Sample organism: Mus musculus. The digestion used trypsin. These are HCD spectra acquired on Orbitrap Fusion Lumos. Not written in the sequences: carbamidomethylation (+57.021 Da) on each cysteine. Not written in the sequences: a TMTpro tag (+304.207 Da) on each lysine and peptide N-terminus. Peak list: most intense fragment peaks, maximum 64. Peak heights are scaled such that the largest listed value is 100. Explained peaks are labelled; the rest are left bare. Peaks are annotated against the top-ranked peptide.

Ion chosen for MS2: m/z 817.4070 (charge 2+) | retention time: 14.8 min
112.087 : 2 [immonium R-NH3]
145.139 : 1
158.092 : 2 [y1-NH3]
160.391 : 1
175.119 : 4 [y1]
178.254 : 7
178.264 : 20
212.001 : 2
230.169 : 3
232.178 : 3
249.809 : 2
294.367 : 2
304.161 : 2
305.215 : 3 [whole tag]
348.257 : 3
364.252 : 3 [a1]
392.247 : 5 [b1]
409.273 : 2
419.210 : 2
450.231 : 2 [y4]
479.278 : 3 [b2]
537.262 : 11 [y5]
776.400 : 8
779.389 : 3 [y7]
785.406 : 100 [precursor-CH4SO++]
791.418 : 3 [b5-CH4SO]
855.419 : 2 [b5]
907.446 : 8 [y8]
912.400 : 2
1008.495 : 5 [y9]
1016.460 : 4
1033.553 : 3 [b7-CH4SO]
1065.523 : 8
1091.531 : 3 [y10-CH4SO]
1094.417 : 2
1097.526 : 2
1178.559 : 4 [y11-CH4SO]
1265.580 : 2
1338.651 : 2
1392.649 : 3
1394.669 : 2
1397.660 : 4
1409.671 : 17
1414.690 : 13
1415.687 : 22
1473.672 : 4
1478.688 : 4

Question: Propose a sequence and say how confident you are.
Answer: {"SSM[Oxidation]TQLESSTSR": "almost certain, 99%"}